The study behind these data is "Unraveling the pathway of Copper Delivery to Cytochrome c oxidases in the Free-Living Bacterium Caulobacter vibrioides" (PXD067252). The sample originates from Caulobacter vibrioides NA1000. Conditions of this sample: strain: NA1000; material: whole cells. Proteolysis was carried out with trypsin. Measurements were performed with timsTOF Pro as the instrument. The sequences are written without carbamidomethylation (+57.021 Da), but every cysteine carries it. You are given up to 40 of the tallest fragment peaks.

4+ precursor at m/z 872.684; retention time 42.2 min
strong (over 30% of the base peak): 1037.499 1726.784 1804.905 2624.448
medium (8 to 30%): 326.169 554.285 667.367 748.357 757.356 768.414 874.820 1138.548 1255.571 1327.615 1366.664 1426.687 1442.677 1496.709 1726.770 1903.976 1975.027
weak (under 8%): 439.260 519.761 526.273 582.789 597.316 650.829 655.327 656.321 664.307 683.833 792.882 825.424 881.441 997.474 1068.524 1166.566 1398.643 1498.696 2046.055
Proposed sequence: SVVMDLNHTPAYNAAVPDLIDITPDEVAQHNK
Confidence in the match: 0.90
Alternatives: none
Modifications: none
Chemical formula: C152H239N41O51S
Taxon: Caulobacter vibrioides
Neutral mass: 3486.707 Da
Assignments:
ion	m/z
internal PDL	326.169
y4	526.273
internal PDLID	554.285
y5	597.316
internal PDLIDI	667.367
y12++	683.833
b14-H2O++	748.357
b14++	757.356
b15++	792.882
y7	825.424
b9	997.474
y9	1037.499
y10	1138.548
y12	1366.664
b13	1442.677
y16	1804.905
y17	1903.976
y18	1975.027
y19	2046.055